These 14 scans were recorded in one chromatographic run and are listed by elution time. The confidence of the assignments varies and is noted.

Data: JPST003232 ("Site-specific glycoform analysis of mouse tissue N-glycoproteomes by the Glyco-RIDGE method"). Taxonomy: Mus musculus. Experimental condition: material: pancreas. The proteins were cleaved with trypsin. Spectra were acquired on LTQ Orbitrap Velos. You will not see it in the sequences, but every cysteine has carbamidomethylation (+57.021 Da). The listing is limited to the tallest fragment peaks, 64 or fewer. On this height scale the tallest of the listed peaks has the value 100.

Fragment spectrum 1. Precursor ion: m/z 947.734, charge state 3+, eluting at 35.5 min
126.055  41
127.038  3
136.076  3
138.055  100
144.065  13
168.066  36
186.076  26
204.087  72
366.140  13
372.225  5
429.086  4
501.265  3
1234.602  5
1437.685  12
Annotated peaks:
m/z 372.225: y3 +PQK
m/z 501.265: y4 +E
m/z 138.055: ox HexNAc fragment
m/z 144.065: ox HexNAc fragment
m/z 168.066: ox HexNAc-2H2O
m/z 186.076: ox HexNAc-H2O
m/z 204.087: ox HexNAc
m/z 366.140: ox HexHexNAc
m/z 1234.602: Y0
m/z 1437.685: Y1
Potential peptides:
1) FANNTSVEPQK with an N-glycan of about 1607 Da, composition not settled (0.90)
Measured neutral mass: 2840.180 Da

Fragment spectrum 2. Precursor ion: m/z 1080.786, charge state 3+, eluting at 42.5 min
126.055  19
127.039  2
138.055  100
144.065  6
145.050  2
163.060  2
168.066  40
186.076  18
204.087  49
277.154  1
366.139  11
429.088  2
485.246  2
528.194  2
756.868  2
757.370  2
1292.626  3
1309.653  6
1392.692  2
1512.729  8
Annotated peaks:
m/z 485.246: y4
m/z 757.370: y7 +ASN
m/z 277.154: b2 +YL
m/z 138.055: ox HexNAc fragment
m/z 144.065: ox HexNAc fragment
m/z 168.066: ox HexNAc-2H2O
m/z 186.076: ox HexNAc-H2O
m/z 204.087: ox HexNAc
m/z 366.139: ox HexHexNAc
m/z 528.194: ox Hex2HexNAc
m/z 756.868: Y1++
m/z 1309.653: Y0
m/z 1512.729: Y1
Potential peptides:
1) YLYLASNHSNK carrying about 1931 Da of N-glycan of unsettled composition (0.90)
Measured neutral mass: 3239.336 Da

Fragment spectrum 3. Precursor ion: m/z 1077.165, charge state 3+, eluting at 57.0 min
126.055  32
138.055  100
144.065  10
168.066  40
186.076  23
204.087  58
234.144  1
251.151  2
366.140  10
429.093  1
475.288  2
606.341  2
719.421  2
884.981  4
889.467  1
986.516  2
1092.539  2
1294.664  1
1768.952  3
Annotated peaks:
m/z 234.144: y2 +SK
m/z 475.288: y4 +LQ
m/z 251.151: b2 +LH
m/z 138.055: ox HexNAc fragment
m/z 144.065: ox HexNAc fragment
m/z 168.066: ox HexNAc-2H2O
m/z 186.076: ox HexNAc-H2O
m/z 204.087: ox HexNAc
m/z 366.140: ox HexHexNAc
m/z 884.981: Y1++
m/z 986.516: Y2++
m/z 1768.952: Y1
Potential peptides:
1) LHRLN(HexNAc5Hex4)ASIADLQSK (0.90)
Modified residues: an N-glycan of composition HexNAc5Hex4 on N5
Measured neutral mass: 3228.473 Da

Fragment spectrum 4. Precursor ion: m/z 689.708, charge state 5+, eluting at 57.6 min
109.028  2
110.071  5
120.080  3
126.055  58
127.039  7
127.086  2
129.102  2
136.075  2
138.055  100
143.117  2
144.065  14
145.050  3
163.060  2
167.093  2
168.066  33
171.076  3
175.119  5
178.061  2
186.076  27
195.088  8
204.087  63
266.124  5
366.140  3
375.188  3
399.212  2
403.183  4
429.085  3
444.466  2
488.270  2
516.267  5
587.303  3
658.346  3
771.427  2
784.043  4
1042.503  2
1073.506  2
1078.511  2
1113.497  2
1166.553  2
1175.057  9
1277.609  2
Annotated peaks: nothing assigned
Potential peptides: none found
Measured neutral mass: 3443.504 Da

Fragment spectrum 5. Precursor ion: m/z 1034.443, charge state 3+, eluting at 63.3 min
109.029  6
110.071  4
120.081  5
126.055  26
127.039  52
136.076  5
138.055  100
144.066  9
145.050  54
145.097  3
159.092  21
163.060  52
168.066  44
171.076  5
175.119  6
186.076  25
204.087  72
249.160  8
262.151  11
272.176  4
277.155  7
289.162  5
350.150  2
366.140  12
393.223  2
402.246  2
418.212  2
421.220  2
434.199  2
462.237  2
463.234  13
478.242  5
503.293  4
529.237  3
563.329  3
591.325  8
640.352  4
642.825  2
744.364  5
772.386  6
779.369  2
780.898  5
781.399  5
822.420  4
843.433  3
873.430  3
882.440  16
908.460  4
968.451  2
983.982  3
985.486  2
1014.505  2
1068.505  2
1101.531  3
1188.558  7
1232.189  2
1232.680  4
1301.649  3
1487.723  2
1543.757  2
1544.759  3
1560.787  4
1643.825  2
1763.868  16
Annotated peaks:
m/z 175.119: y1 +R
m/z 289.162: y2 +N
m/z 402.246: y3 +I
m/z 503.293: y4 +T
m/z 640.352: y5 +H
m/z 985.486: y9
m/z 642.825: y11++ +WI
m/z 277.155: b2 +LY
m/z 463.234: b3 +W
m/z 968.451: y9-NH3
m/z 249.160: a2
m/z 138.055: ox HexNAc fragment
m/z 144.066: ox HexNAc fragment
m/z 168.066: ox HexNAc-2H2O
m/z 186.076: ox HexNAc-H2O
m/z 204.087: ox HexNAc
m/z 366.140: ox HexHexNAc
m/z 780.898: Y0++
m/z 882.440: Y1++
m/z 983.982: Y2++
m/z 1560.787: Y0
m/z 1763.868: Y1
m/z 350.150: int YW
m/z 110.071: Imm-H
m/z 136.076: Imm-Y
m/z 159.092: Imm-W
m/z 781.399: Y0++ isotope
Potential peptides:
1) LYWISSGN(HexNAc2Hex7)HTINR (0.90)
Modified residues: an N-glycan of composition HexNAc2Hex7 on N8
Protein: Prolow-density lipoprotein receptor-related protein 1 (Lrp1, Q91ZX7)
Measured neutral mass: 3100.307 Da

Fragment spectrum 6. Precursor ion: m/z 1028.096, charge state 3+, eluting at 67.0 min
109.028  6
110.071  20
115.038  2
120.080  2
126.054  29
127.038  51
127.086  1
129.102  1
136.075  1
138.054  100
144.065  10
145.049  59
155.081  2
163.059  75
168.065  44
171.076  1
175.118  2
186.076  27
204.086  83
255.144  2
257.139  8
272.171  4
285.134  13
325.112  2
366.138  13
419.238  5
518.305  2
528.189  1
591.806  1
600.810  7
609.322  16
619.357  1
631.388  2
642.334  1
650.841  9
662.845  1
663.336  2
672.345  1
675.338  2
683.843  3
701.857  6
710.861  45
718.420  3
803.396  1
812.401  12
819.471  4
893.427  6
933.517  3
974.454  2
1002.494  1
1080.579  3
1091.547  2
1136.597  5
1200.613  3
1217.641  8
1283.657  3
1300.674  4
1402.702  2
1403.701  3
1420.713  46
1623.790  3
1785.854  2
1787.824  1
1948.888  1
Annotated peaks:
m/z 175.118: y1 +R
m/z 272.171: y2 +P
m/z 419.238: y3 +F
m/z 518.305: y4 +V
m/z 631.388: y5 +L
m/z 718.420: y6 +S
m/z 819.471: y7 +T
m/z 933.517: y8 +N
m/z 1080.579: y9 +F
m/z 285.134: b2 +HF
m/z 255.144: y2-NH3
m/z 257.139: a2
m/z 138.054: ox HexNAc fragment
m/z 144.065: ox HexNAc fragment
m/z 168.065: ox HexNAc-2H2O
m/z 186.076: ox HexNAc-H2O
m/z 204.086: ox HexNAc
m/z 366.138: ox HexHexNAc
m/z 528.189: ox Hex2HexNAc
m/z 609.322: Y0++
m/z 710.861: Y1++
m/z 812.401: Y2++
m/z 893.427: Y3++
m/z 974.454: Y4++
m/z 1217.641: Y0
m/z 1420.713: Y1
m/z 1623.790: Y2
m/z 1785.854: Y3
m/z 110.071: Imm-H
m/z 120.080: Imm-F
Potential peptides:
1) HFN(HexNAc2Hex9)TSLVFPR (0.90)
Modified residues: an N-glycan of composition HexNAc2Hex9 on N3
Protein: Thioredoxin domain-containing protein 11 (Txndc11, Q8K2W3)
Measured neutral mass: 3081.266 Da

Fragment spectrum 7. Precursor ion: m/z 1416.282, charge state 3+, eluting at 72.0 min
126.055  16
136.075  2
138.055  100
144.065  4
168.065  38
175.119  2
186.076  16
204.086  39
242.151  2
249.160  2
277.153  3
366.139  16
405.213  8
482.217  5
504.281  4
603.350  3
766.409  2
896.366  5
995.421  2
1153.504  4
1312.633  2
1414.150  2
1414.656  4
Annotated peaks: nothing assigned
Potential peptides: unassigned
Measured neutral mass: 4245.824 Da

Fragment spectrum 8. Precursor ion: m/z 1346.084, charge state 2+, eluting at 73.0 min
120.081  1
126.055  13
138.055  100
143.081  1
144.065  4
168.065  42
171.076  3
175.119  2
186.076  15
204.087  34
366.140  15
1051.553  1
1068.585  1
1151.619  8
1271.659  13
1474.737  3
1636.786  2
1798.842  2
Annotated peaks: nothing assigned
Potential peptides: unidentified
Measured neutral mass: 2690.153 Da

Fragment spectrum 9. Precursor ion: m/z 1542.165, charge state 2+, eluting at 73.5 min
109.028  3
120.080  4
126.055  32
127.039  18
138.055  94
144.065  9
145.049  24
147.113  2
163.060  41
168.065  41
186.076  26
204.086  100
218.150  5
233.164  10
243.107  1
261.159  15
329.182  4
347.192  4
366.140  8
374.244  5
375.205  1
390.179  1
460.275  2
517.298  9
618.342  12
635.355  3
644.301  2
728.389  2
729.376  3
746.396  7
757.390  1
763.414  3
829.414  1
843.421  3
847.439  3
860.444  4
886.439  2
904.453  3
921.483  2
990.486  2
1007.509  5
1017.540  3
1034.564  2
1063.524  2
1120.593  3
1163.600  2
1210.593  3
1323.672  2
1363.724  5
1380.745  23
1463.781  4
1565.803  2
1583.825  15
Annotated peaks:
m/z 147.113: y1 +K
m/z 218.150: y2 +A
m/z 347.192: y3 +E
m/z 460.275: y4 +I
m/z 517.298: y5 +G
m/z 618.342: y6 +T
m/z 746.396: y7 +Q
m/z 860.444: y8 +N
m/z 1007.509: y9 +F
m/z 1120.593: y10 +I
m/z 261.159: b2 +IF
m/z 374.244: b3 +I
m/z 635.355: b5 +FN
m/z 763.414: b6 +Q
m/z 921.483: b8 +TG
m/z 1034.564: b9 +I
m/z 1163.600: b10 +E
m/z 329.182: y3-H2O
m/z 728.389: y7-H2O
m/z 729.376: y7-NH3
m/z 843.421: y8-NH3
m/z 990.486: y9-NH3
m/z 847.439: b7-NH3
m/z 904.453: b8-NH3
m/z 1017.540: b9-NH3
m/z 233.164: a2
m/z 138.055: ox HexNAc fragment
m/z 144.065: ox HexNAc fragment
m/z 168.065: ox HexNAc-2H2O
m/z 186.076: ox HexNAc-H2O
m/z 204.086: ox HexNAc
m/z 366.140: ox HexHexNAc
m/z 1380.745: Y0
m/z 1583.825: Y1
m/z 243.107: int NQ
m/z 390.179: int FNQ
m/z 120.080: Imm-F
Potential peptides:
1) IFIFN(HexNAc2Hex8)QTGIEAK (0.90)
Modified residues: an N-glycan of composition HexNAc2Hex8 on N5
Protein: Thioredoxin domain-containing protein 15 (Txndc15, Q6P6J9)
Measured neutral mass: 3082.315 Da

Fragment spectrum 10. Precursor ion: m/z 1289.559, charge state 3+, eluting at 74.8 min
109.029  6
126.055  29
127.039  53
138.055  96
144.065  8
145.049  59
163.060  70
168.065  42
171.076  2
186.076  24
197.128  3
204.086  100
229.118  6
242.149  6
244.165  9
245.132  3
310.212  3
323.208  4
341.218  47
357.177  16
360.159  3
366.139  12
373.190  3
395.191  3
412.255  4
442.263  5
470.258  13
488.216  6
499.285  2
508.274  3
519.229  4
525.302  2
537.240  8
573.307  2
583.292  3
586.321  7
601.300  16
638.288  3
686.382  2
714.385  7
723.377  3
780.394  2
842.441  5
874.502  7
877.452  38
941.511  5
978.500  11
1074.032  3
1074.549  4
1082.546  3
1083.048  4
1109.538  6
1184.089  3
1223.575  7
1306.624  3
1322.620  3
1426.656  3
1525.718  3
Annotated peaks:
m/z 244.165: y2 +PK
m/z 341.218: y3 +P
m/z 412.255: y4 +A
m/z 499.285: y5 +S
m/z 586.321: y6 +S
m/z 723.377: y7 +H
m/z 780.394: y8 +G
m/z 877.452: y9 +P
m/z 978.500: y10 +T
m/z 1109.538: y11 +M
m/z 1223.575: y12 +N
m/z 242.149: b3 +GAL
m/z 357.177: b4 +D
m/z 470.258: b5 +L
m/z 601.300: b6 +M
m/z 714.385: b7 +L
m/z 842.441: b8 +Q
m/z 941.511: b9 +V
m/z 323.208: y3-H2O
m/z 583.292: b6-H2O
m/z 442.263: a5
m/z 573.307: a6
m/z 138.055: ox HexNAc fragment
m/z 144.065: ox HexNAc fragment
m/z 168.065: ox HexNAc-2H2O
m/z 186.076: ox HexNAc-H2O
m/z 204.086: ox HexNAc
m/z 366.139: ox HexHexNAc
m/z 1082.546: Y0++
m/z 1184.089: Y1++
m/z 229.118: int LD
m/z 245.132: int LM
m/z 360.159: int DLM
m/z 373.190: int MLQ
m/z 537.240: int PGHSSA
m/z 1083.048: Y0++ isotope
Potential peptides:
1) GALDLMLQVN(HexNAc2Hex8)MTPGHSSAPPK (0.90)
Modified residues: an N-glycan of composition HexNAc2Hex8 on N10
Protein: N-fatty-acyl-amino acid synthase/hydrolase PM20D1 (Pm20d1, Q8C165)
Measured neutral mass: 3865.655 Da

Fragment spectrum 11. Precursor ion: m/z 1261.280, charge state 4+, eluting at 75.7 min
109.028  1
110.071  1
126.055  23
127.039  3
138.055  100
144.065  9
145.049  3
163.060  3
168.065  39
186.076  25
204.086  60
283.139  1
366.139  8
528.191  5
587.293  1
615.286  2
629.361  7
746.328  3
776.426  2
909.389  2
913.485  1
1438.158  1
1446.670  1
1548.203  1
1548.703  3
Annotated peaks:
m/z 629.361: y6
m/z 776.426: y7 +F
m/z 913.485: y8 +H
m/z 615.286: b5
m/z 746.328: b6 +M
m/z 909.389: b7 +Y
m/z 587.293: a5
m/z 138.055: ox HexNAc fragment
m/z 144.065: ox HexNAc fragment
m/z 168.065: ox HexNAc-2H2O
m/z 186.076: ox HexNAc-H2O
m/z 204.086: ox HexNAc
m/z 366.139: ox HexHexNAc
m/z 528.191: ox Hex2HexNAc
m/z 1446.670: Y0++
m/z 1548.203: Y1++
m/z 283.139: int PNA
m/z 110.071: Imm-H
m/z 1548.703: Y1++ isotope
Potential peptides:
1) YSVQHMYFTYN(HexNAc5Hex7)LSDTEHFPNAISK (0.90)
Modified residues: an N-glycan of composition HexNAc5Hex7 on N11
Protein: Lysosome-associated membrane glycoprotein 1 (Lamp1, P11438)
Measured neutral mass: 5041.091 Da

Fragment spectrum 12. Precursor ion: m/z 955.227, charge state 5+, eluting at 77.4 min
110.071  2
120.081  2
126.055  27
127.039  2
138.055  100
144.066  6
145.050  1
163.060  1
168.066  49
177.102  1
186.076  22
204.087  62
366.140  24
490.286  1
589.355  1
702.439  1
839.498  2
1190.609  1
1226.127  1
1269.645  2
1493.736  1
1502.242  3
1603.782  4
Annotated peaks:
m/z 490.286: y4
m/z 589.355: y5 +V
m/z 702.439: y6 +L
m/z 839.498: y7 +H
m/z 1190.609: y21++
m/z 1226.127: y22++ +A
m/z 1269.645: y23++ +S
m/z 177.102: a2
m/z 138.055: ox HexNAc fragment
m/z 144.066: ox HexNAc fragment
m/z 168.066: ox HexNAc-2H2O
m/z 186.076: ox HexNAc-H2O
m/z 204.087: ox HexNAc
m/z 366.140: ox HexHexNAc
m/z 1502.242: Y0++
m/z 1603.782: Y1++
m/z 110.071: Imm-H
m/z 120.081: Imm-F
Potential peptides:
1) GFNFSAETVARPGGEVNMYHHLVETLK carrying about 1769 Da of N-glycan of unsettled composition (0.90)
Measured neutral mass: 4771.099 Da

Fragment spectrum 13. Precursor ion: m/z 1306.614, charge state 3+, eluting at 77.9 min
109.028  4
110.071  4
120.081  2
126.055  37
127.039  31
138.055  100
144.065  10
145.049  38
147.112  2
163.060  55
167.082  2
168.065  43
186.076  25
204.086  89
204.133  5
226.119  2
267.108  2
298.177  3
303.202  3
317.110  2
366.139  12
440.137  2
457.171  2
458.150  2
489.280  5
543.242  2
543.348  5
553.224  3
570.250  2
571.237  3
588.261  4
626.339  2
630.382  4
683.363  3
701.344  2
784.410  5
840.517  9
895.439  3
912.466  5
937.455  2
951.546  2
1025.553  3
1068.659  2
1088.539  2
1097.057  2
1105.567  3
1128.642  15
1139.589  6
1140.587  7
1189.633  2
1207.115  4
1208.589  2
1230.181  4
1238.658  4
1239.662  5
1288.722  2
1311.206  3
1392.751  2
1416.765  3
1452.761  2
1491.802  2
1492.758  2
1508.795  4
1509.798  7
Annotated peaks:
m/z 147.112: y1 +K
m/z 543.348: y5
m/z 630.382: y6 +S
m/z 840.517: y8 +PI
m/z 951.546: y9-NH3
m/z 138.055: ox HexNAc fragment
m/z 144.065: ox HexNAc fragment
m/z 168.065: ox HexNAc-2H2O
m/z 186.076: ox HexNAc-H2O
m/z 204.086: ox HexNAc
m/z 366.139: ox HexHexNAc
m/z 1128.642: Y1++
m/z 1230.181: Y2++
m/z 1311.206: Y3++
m/z 226.119: int QP
m/z 298.177: int PIS
Potential peptides:
1) SRTN(HexNAc2Hex9)LTSLLVQPISPSLVK (0.90)
Modified residues: an N-glycan of composition HexNAc2Hex9 on N4
Protein: N-acetylated alpha-linked acidic dipeptidase-like 2 (Naaladl2, A0A0N4SUJ3)
Measured neutral mass: 3916.820 Da

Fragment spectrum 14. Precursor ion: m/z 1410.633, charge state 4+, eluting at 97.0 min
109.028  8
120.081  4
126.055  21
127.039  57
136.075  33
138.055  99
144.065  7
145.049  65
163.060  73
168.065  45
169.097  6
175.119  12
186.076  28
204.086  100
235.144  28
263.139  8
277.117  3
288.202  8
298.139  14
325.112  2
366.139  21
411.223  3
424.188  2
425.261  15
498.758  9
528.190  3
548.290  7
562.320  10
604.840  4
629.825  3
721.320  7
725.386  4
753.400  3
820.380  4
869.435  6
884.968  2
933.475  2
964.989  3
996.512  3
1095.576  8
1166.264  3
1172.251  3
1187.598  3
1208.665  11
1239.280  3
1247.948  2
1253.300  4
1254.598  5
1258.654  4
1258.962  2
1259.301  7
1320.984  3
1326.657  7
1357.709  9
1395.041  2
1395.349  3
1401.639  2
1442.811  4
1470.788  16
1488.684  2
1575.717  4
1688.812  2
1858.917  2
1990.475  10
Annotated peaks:
m/z 175.119: y1 +R
m/z 288.202: y2 +I
m/z 425.261: y3 +H
m/z 562.320: y4 +H
m/z 725.386: y5 +Y
m/z 869.435: y7 +GS
m/z 263.139: b2 +VY
m/z 1187.598: b10
m/z 1258.654: b11 +A
m/z 629.825: b11++
m/z 1357.709: b12 +V
m/z 1470.788: b13 +L
m/z 235.144: a2
m/z 138.055: ox HexNAc fragment
m/z 144.065: ox HexNAc fragment
m/z 168.065: ox HexNAc-2H2O
m/z 186.076: ox HexNAc-H2O
m/z 204.086: ox HexNAc
m/z 366.139: ox HexHexNAc
m/z 528.190: ox Hex2HexNAc
m/z 1258.962: Y0+++
m/z 1326.657: Y1+++
m/z 169.097: int PA
m/z 277.117: int EF
m/z 298.139: int PAE
m/z 411.223: int LPAE
m/z 424.188: int EFF
m/z 721.320: int PAEFFE
m/z 120.081: Imm-F
m/z 136.075: Imm-Y
m/z 1259.301: Y0+++ isotope
Potential peptides:
1) VYPSDNIRIEAVLPAEFFEVLSSSQN(HexNAc2Hex9)GSYHHIR (0.90)
Modified residues: an N-glycan of composition HexNAc2Hex9 on N26
Protein: Nuclear pore membrane glycoprotein 210 (Nup210, Q9QY81)
Measured neutral mass: 5638.503 Da